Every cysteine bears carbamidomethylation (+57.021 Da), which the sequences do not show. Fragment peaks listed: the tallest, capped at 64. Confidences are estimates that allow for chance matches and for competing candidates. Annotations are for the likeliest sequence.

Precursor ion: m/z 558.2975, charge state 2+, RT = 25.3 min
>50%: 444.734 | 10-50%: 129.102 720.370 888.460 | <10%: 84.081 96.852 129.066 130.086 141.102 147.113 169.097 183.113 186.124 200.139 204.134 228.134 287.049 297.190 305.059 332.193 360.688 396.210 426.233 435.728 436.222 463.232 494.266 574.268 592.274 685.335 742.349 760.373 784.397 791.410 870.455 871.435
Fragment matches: 84.081 is imm. K-17, 129.066 is b_2, 129.102 is y_1-18, 130.086 is y_1-17, 141.102 is int PA-28, 147.113 is y_1, 169.097 is int PA, 186.124 is y_2-18, 200.139 is a_3, 204.134 is y_2, 228.134 is b_3, 297.190 is int PAK, 332.193 is y_3, 360.688 is y_6(2+), 396.210 is y_7(2+), 426.233 is int PAKE, 435.728 is y_8-18(2+), 436.222 is y_8-17(2+), 444.734 is y_8(2+), 463.232 is y_4, 494.266 is y_9(2+), 574.268 is y_5-18, 592.274 is y_5, 685.335 is int PAKEMQ, 720.370 is y_6, 784.397 is b_8, 791.410 is y_7, 870.455 is y_8-18, 871.435 is y_8-17, 888.460 is y_8
Peptide call: AGVPAKEMQGK [99%]
PTMs: none; Precursor mass error: -0.0 ppm; Bonds covered: 9 of 10; Order taken from the database: A1-G2

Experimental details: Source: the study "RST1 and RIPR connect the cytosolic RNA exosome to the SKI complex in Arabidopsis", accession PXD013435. Species of origin: Arabidopsis thaliana. Sample conditions: strain: Col-0; material: flower buds. Enzymatic digestion was performed using trypsin. Note that the instrument was Q Exactive.